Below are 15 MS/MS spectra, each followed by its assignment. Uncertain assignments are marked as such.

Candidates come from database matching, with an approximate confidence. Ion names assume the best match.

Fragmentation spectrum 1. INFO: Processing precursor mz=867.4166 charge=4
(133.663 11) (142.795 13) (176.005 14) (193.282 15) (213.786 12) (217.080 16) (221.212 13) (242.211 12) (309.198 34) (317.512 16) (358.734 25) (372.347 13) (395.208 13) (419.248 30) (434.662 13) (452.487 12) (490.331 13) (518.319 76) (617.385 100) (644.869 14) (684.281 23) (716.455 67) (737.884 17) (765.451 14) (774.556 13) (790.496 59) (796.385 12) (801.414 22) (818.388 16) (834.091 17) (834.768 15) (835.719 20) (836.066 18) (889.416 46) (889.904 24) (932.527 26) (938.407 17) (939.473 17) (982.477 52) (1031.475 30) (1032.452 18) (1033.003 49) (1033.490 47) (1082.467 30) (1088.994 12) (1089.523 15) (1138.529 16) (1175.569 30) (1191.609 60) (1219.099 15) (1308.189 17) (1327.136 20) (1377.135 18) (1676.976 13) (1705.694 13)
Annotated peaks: y13^2+ (938.41), y17^2+ (1138.53), b1 (419.25), b2 (518.32), b3 (617.39), b4 (716.46), b6 (932.53), b9 (1191.61), y13-98^2+ (889.42), y15-98^2+ (982.48), y16-98^2+ (1033.00), y17-98^2+ (1089.52), y19-98^2+ (1175.57), a2 (490.33), int SE (217.08)
Best hit: (itraq8)-NVVVSESGDLTSVNGDK(itraq8)VYDDES(ph)HRG, fairly confident
Modifications: an iTRAQ 8-plex tag on the N-terminus, an iTRAQ 8-plex tag on K17 and phosphorylation on S23
Order not shown by the fragments: S5-E6, S7-D9, L10-V13, N14-G26

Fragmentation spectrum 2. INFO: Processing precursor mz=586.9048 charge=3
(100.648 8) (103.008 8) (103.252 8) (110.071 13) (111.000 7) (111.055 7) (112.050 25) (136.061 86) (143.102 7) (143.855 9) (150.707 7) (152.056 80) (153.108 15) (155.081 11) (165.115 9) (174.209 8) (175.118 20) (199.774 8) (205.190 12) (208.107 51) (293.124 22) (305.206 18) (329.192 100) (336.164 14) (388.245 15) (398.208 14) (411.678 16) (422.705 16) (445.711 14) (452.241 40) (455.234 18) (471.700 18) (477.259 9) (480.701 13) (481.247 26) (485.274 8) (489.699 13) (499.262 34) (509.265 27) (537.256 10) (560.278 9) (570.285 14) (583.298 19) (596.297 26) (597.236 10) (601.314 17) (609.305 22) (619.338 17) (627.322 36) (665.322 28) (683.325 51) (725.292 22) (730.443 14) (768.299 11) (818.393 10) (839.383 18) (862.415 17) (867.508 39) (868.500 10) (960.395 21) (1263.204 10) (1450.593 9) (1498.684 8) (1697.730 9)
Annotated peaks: y1 (175.12), y3 (329.19), y5 (597.24), y7 (725.29), y8^2+ (411.68), b1 (452.24), b2 (509.27), b3 (596.30), b4 (683.33), y4-98 (398.21), y5-98 (499.26), y7-98 (627.32), y10-98^2+ (489.70), b4-18 (665.32), b6-98 (839.38)
Best hit: (itraq8)-M(ox)GSSSS(ph)PGATS(ph)PGR, fairly confident or (itraq8)-M(ox)GSSS(ph)SPGATS(ph)PGR, doubtful
Modifications: an iTRAQ 8-plex tag on the N-terminus, oxidation on M1, phosphorylation on S6 and phosphorylation on S11
Order not shown by the fragments: S5-S6, G8-A9, T10-S11, P12-G13

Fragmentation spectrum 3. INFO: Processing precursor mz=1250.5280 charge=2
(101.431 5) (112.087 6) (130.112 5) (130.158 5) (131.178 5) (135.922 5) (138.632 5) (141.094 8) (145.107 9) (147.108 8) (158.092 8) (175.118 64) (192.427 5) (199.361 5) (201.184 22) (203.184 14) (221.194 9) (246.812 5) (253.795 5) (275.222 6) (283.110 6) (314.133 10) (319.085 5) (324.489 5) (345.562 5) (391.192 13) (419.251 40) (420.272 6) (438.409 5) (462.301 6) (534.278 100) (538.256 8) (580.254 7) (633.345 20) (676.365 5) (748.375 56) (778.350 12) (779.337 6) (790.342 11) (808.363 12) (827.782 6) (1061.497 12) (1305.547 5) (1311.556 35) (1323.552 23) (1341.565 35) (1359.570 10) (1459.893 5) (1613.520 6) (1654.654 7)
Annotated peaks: y1 (175.12), y3 (391.19), y4 (538.26), b1 (419.25), b2 (534.28), b3 (633.35), b4 (748.38), b7 (1061.50), y1-17 (158.09), y7-98 (808.36), y12-98 (1341.57), int DPT (314.13), Imm-R-17 (112.09)
Best hit: (itraq8)-NDVDPTDPTGYDNSS(ph)FTDR, tentative or (itraq8)-NDVDPTDPTGYDNS(ph)SFTDR, doubtful

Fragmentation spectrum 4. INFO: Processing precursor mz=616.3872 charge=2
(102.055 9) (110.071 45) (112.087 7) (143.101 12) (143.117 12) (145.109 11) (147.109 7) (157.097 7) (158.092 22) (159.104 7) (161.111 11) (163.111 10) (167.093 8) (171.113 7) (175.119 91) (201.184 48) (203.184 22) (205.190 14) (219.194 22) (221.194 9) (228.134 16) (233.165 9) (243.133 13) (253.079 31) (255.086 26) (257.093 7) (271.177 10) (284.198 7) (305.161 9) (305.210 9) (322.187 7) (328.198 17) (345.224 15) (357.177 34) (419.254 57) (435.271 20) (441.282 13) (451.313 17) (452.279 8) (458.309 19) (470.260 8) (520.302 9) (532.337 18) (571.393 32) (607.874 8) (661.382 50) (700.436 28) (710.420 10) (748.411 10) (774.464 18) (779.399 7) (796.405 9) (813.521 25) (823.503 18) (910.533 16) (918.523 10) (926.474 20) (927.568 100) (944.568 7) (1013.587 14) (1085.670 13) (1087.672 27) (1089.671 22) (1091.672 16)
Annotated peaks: y1 (175.12), y3 (345.22), y4 (458.31), y5 (571.39), y6 (700.44), y7 (813.52), b1 (419.25), b2 (532.34), b3 (661.38), b4 (774.46), b6 (944.57), y1-17 (158.09), y2-17 (271.18), y3-17 (328.20), y4-17 (441.28), prec-17^2+ (607.87), int ILG (284.20), Imm-E (102.06), Imm-R-17 (112.09), tag ion (305.21)
Best hit: (itraq8)-NIEILGLR, fairly confident or (itraq8)-NLEIIGIR, doubtful
Modifications: an iTRAQ 8-plex tag on the N-terminus
Order not shown by the fragments: none

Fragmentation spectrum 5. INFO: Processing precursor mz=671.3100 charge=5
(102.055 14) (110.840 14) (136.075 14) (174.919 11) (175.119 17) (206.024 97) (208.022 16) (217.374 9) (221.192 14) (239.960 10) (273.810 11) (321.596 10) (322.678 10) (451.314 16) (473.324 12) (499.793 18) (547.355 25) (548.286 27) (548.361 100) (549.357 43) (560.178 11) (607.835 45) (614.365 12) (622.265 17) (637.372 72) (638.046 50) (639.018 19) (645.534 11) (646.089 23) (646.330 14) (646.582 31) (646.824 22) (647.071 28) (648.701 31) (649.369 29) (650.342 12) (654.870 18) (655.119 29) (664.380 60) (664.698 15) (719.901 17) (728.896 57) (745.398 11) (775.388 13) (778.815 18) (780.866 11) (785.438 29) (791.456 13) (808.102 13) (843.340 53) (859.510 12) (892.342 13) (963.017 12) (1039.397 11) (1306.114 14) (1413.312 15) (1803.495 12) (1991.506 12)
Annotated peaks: y1 (175.12), y5^2+ (499.79), y7^2+ (607.84), y8^2+ (664.38), y9^2+ (728.90), y10^2+ (785.44), b13^2+ (892.34), y9-18^2+ (719.90), b12-98^2+ (778.82), b13-98^2+ (843.34), Imm-E (102.06), Imm-Y (136.08)
Best hit: (itraq8)-ADHGGDQEES(ph)EDEIELSEYDK(itraq8)LR, fairly confident
Modifications: an iTRAQ 8-plex tag on the N-terminus, phosphorylation on S10 and an iTRAQ 8-plex tag on K21
Order not shown by the fragments: A1-E13, S17-E18, Y19-L22

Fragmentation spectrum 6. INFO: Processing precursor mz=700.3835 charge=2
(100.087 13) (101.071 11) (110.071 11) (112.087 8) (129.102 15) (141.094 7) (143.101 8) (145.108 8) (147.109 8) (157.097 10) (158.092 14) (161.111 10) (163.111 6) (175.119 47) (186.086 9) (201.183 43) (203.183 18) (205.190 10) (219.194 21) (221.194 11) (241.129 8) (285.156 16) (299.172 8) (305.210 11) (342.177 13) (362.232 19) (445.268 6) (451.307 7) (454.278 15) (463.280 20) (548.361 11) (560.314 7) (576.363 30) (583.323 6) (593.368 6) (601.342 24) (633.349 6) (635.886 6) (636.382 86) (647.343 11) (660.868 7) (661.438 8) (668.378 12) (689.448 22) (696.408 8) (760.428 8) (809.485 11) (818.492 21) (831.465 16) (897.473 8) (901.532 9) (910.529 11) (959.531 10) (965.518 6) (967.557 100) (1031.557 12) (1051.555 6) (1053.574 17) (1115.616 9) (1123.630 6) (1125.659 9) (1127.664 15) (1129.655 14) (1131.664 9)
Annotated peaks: y1 (175.12), b1 (362.23), b2 (463.28), b3 (576.36), b4 (689.45), b5 (818.49), b6 (965.52), y1-17 (158.09), b2-18 (445.27), b6-64 (901.53), a3 (548.36), prec-64^2+ (668.38), Imm-R-17 (112.09), tag ion (305.21)
Best hit: (itraq8)-GTLIEM(ox)LM(ox)R, fairly confident
Modifications: an iTRAQ 8-plex tag on the N-terminus, oxidation on M6 and oxidation on M8
Order not shown by the fragments: L7-M8

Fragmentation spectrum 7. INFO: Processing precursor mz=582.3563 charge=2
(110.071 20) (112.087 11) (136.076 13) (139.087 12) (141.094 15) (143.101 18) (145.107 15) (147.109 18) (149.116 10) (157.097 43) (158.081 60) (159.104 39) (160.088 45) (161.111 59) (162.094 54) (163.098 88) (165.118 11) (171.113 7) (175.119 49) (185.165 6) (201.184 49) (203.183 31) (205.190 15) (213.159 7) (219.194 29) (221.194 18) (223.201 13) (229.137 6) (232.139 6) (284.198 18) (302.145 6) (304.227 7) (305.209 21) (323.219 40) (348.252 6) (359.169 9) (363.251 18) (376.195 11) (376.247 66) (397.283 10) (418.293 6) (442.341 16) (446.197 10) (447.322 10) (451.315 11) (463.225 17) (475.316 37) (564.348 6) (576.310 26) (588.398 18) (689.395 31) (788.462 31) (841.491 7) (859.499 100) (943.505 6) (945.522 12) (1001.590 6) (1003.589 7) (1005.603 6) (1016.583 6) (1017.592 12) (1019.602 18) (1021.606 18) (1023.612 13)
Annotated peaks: y1 (175.12), y2 (232.14), y4 (376.20), y5 (463.23), y6 (576.31), y7 (689.40), y8 (788.46), b1 (376.25), b2 (475.32), b3 (588.40), y3-17 (302.15), y4-17 (359.17), y5-17 (446.20), a1 (348.25), a2 (447.32), Imm-R-17 (112.09)
Best hit: (itraq8)-AVILSGSGR, confident
Modifications: an iTRAQ 8-plex tag on the N-terminus
Order not shown by the fragments: G6-S7

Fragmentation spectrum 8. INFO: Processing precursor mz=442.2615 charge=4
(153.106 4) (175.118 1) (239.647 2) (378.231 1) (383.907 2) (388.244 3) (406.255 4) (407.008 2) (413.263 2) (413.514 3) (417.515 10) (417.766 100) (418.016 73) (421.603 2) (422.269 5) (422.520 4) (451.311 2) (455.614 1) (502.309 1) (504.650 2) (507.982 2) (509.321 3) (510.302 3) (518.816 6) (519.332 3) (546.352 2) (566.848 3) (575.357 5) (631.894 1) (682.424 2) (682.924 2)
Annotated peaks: no ion series assigned
Best hit: no reliable match

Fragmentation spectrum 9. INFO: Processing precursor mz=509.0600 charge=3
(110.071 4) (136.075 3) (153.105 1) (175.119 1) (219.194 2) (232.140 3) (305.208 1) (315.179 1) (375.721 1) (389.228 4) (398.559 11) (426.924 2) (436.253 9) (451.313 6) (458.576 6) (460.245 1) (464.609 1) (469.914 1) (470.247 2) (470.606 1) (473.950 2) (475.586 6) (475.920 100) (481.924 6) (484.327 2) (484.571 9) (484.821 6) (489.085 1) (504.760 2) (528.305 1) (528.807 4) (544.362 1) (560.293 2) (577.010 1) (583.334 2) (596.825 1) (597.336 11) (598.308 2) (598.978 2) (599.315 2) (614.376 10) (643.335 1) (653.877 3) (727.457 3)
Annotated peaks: no ion series assigned
Best hit: unidentified

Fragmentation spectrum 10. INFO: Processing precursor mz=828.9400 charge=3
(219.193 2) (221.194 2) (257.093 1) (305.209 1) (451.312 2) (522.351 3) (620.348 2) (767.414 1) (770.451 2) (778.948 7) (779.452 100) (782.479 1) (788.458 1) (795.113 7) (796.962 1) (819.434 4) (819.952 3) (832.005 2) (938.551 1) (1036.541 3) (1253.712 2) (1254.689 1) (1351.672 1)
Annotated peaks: no ion series assigned
Best hit: unknown

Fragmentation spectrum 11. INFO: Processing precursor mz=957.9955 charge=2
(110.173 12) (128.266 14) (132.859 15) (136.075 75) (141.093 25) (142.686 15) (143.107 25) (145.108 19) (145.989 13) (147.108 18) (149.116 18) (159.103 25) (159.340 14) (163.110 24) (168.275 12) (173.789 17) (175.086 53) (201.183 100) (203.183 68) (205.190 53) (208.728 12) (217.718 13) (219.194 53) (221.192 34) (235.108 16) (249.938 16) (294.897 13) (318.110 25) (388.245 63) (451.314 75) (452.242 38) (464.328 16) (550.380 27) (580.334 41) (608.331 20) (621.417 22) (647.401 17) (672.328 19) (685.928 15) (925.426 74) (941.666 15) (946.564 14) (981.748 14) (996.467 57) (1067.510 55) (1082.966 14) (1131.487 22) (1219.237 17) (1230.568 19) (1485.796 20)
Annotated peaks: no ion series assigned
Best hit: no reliable match

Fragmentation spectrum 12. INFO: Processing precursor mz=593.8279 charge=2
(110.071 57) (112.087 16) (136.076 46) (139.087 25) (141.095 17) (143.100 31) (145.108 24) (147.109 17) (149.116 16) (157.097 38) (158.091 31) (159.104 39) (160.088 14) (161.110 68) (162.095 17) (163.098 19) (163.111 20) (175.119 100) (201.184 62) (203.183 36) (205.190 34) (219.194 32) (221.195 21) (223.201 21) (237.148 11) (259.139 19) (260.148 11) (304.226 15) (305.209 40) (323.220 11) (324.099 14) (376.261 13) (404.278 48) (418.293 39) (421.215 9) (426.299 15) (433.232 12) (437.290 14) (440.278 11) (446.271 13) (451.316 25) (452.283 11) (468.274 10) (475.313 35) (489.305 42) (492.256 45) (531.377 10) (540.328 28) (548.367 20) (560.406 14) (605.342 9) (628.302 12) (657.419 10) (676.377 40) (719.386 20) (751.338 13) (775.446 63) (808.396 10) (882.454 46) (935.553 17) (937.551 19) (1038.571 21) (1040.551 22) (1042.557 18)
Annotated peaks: y1 (175.12), y4 (446.27), y6 (719.39), b1 (468.27), b2 (628.30), y1-17 (158.09), y2-17 (259.14), a1 (440.28), Imm-R-17 (112.09), Imm-Y (136.08), tag ion (305.21)
Best hit: (itraq8)-YC(cam)ILGTR, tentative

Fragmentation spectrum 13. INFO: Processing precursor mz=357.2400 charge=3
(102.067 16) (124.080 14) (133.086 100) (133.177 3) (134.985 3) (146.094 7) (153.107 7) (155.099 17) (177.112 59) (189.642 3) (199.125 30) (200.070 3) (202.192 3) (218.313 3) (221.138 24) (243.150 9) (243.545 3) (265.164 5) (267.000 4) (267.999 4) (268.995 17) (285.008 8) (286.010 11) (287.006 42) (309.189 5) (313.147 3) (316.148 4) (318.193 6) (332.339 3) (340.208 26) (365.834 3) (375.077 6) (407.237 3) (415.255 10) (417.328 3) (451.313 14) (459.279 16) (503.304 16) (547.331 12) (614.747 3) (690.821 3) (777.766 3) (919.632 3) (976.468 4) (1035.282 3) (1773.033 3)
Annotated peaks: no ion series assigned
Best hit: none found

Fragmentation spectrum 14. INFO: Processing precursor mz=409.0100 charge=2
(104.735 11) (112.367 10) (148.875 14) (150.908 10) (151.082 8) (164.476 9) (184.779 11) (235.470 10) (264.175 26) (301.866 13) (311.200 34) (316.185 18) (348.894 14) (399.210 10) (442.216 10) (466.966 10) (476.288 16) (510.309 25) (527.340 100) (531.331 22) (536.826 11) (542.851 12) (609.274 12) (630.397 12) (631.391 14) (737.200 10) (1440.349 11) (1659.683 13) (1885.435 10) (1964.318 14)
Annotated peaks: no ion series assigned
Best hit: none found

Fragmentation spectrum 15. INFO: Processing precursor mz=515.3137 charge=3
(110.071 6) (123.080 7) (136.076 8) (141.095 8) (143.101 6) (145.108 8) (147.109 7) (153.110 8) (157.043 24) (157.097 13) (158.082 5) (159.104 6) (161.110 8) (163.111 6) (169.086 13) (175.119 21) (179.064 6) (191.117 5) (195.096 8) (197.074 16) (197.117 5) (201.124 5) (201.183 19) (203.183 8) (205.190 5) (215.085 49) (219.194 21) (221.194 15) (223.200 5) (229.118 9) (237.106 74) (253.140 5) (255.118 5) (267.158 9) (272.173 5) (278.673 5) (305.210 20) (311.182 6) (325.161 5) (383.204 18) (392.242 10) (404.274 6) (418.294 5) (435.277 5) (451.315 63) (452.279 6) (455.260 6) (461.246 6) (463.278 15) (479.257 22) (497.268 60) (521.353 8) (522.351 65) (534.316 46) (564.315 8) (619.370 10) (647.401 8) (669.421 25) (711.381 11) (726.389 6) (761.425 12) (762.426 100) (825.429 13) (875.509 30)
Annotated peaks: y1 (451.32), y2 (522.35), y3 (669.42), b1 (392.24), b2 (463.28), b3 (534.32), b4 (647.40), b5 (762.43), b6 (875.51), tag ion (305.21)
Best hit: (itraq8)-SAALDLFAK(itraq8), confident
Modifications: an iTRAQ 8-plex tag on the N-terminus and an iTRAQ 8-plex tag on K9
Order not shown by the fragments: none

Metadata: Origin (species): Phaeodactylum tricornutum. For digestion, trypsin was used. MS used: LTQ Orbitrap Velos.